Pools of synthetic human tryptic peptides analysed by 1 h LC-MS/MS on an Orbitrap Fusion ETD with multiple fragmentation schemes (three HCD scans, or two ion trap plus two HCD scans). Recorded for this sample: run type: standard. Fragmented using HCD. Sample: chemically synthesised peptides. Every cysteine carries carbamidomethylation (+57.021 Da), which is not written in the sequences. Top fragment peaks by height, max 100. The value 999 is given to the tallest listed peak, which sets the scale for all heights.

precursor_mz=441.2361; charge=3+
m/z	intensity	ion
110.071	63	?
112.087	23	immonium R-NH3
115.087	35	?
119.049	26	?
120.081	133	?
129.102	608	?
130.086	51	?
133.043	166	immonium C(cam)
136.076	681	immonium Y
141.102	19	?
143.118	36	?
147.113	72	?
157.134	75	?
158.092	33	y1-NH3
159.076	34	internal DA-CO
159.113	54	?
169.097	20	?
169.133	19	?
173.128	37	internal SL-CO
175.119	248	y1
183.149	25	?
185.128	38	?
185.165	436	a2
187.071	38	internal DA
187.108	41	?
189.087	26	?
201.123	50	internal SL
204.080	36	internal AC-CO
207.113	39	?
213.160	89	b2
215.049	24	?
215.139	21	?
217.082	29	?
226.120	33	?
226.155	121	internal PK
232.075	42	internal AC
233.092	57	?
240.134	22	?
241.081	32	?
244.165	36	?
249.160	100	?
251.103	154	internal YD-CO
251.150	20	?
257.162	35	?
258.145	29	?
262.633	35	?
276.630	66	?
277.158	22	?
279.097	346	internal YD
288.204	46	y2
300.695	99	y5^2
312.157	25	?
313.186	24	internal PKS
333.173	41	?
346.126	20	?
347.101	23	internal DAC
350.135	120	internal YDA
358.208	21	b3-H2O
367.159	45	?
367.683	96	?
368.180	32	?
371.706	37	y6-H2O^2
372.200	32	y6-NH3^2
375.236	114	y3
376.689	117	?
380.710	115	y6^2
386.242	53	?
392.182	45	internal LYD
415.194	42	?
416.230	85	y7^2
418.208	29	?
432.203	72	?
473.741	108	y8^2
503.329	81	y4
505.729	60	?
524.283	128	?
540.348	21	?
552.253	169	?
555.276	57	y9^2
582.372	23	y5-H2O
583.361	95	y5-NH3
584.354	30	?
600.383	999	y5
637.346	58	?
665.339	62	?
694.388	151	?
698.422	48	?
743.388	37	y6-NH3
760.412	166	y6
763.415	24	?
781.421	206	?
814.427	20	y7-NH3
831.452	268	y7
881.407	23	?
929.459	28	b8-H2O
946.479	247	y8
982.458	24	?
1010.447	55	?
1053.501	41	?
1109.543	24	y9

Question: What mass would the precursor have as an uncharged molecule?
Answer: A neutral mass of 1320.686 Da follows from (m/z − 1.00728) × 3.

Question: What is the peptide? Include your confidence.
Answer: VLYDACPKSLR
P(correct): 99%